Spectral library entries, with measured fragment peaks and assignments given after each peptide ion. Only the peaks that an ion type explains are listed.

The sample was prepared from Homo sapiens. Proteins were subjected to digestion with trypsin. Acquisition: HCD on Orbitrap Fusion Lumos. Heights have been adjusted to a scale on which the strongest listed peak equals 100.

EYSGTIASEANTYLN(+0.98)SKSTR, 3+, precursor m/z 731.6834
265.119	50	a2
275.103	14	b2-H2O
520.204	22	b5-H2O
578.328	27	y5
693.350	37	y6
736.357	46	y13^2
771.876	100	y14^2
806.437	17	y7
828.418	56	y15^2
907.452	23	y17^2
907.954	34	y17^2 isotope
950.969	58	y18^2
969.508	12	y8
1184.586	15	y10
Match probability: 0.99